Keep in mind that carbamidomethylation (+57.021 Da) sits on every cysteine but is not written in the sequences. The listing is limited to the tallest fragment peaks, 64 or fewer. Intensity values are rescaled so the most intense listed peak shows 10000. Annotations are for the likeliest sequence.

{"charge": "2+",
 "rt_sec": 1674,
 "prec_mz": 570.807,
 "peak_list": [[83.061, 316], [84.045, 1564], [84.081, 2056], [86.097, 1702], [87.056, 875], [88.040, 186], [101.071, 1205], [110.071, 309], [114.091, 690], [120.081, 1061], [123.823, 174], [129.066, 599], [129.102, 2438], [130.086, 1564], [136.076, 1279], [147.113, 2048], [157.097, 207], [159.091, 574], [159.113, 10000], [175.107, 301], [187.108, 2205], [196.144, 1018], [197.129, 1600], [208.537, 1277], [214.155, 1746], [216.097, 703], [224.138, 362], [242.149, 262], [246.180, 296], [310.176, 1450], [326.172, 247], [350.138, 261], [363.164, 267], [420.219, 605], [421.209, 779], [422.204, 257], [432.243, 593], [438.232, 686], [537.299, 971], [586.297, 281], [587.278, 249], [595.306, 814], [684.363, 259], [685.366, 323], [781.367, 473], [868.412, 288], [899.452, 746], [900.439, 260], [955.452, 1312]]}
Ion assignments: 84.05 [imm(Q-NH3)]; 84.08 [imm(K-NH3)]; 86.10 [imm(L/I)]; 87.06 [imm(N)]; 101.07 [a1]; 120.08 [imm(F)]; 129.10 [y1-H2O]; 130.09 [y1-NH3]; 136.08 [imm(Y)]; 147.11 [y1]; 214.16 [a2]; 224.14 [b2-H2O]; 242.15 [b2]; 310.18 [y2]; 326.17 [b3-NH3]; 363.16 [TNF internal]; 420.22 [y3-H2O]; 421.21 [y3-NH3]; 438.23 [y3]; 537.30 [y4]; 586.30 [b5-H2O]; 587.28 [b5-NH3]; 684.36 [y5]; 685.37 [b6-H2O]; 899.45 [y7]
Ranking:
#1 QLTNFVQYK, probability 0.99
Molecular formula: C53H81N13O15 | Backbone bonds with an ion: 6 of 8 | From protein: SLPTX11 (A0A646QCY6) | Precursor neutral mass: 1139.599 Da | Residues the ladder does not order: Q1-L2, T3-N4
Likely also present: SVSSWYGEVK [z=2] - 187.11 [b2]; 246.18 [y2]; 432.24 [y4]; 595.31 [y5]; 868.41 [y7]; 955.45 [y8]

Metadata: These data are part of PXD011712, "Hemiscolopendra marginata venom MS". Sample organism: Hemiscolopendra marginata. Sample conditions: material: whole venom; treatment: spiked with E. coli protein standards. The protease here was trypsin. MS/MS acquired on Q Exactive.